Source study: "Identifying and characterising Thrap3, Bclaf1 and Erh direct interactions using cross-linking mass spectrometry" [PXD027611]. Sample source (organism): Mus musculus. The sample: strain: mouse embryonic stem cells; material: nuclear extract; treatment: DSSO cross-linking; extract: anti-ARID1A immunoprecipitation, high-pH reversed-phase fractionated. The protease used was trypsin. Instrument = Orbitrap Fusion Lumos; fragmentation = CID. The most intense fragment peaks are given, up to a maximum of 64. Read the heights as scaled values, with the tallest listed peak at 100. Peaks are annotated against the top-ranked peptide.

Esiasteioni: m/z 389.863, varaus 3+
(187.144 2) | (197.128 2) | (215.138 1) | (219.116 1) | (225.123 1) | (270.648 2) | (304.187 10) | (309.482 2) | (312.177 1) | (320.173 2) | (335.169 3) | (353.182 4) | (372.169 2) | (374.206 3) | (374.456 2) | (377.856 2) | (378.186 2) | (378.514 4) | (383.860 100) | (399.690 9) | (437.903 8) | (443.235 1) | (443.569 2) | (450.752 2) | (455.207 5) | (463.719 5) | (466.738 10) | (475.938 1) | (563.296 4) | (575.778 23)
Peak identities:
225.123	b(2)-NH3+
270.648	y(4)++
309.482	y(7)+++
312.177	y(2)+
335.169	y(5)++
353.182	b(3)-NH3+
383.860	precursor-H2O+++
399.690	y(6)++
455.207	y(7)-NH3++
463.719	y(7)++
Proposed peptide: QLQEELDHR (0.99)
Molecular formula: C48H78N16O18
Calculated mass: 1166.5680 Da
Explained intensity: 61%
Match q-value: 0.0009
Organism: Mus musculus
Residues the ladder does not order: Q1-L2, L6-D7, H8-R9